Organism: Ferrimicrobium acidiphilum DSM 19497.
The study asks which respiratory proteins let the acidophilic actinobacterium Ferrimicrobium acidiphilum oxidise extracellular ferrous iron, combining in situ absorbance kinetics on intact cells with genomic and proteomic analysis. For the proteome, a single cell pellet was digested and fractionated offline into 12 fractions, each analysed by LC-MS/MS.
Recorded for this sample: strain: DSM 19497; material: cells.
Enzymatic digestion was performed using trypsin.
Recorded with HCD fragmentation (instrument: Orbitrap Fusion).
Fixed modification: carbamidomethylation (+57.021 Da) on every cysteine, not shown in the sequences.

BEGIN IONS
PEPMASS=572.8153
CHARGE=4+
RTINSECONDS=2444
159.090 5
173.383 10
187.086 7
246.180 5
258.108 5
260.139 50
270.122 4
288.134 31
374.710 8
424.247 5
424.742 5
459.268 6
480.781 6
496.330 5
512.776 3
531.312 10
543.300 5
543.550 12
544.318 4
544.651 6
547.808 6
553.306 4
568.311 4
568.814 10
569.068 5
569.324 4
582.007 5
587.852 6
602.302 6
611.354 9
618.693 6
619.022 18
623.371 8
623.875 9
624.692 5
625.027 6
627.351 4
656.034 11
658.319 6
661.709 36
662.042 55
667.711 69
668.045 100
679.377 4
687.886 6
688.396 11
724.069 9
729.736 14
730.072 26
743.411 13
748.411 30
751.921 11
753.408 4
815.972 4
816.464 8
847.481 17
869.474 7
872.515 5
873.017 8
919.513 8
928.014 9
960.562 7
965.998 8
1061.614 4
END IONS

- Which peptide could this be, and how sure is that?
  TWEQLKQEALTLVHDHLVK
Chance of being right: 99%

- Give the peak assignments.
  159.090,Imm-W
246.180,y(2)
258.108,int EQ
260.139,a(2)
270.122,b(2)-18
288.134,b(2)
374.710,y(6)^2
424.247,y(7)^2
480.781,y(8)^2
496.330,y(4)
531.312,y(9)^2
544.318,y(14)^3
544.651,y(14)^3 iso1
568.311,prec-18^4
582.007,y(15)^3
587.852,y(10)^2
611.354,y(5)
623.371,y(11)^2
623.875,y(11)^2 iso1
624.692,y(16)^3
625.027,y(16)^3 iso1
658.319,b(5)
667.711,y(17)^3
668.045,y(17)^3 iso1
679.377,y(12)-17^2
687.886,y(12)^2
729.736,y(18)^3
730.072,y(18)^3 iso1
743.411,y(13)-17^2
748.411,y(6)
751.921,y(13)^2
815.972,y(14)^2
847.481,y(7)
872.515,y(15)^2
873.017,y(15)^2 iso1
928.014,y(16)-17^2
960.562,y(8)
1061.614,y(9)

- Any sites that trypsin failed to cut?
  Missed sites: 1, after K6.

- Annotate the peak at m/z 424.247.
  The peak at m/z 424.247 comes from y(7)^2, that is, the last 7 residues (VHDHLVK), charge 2+.

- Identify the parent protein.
  Putative ABC transporter-binding protein (FEAC_27220, A0A0D8FQH5), residues 185 to 203.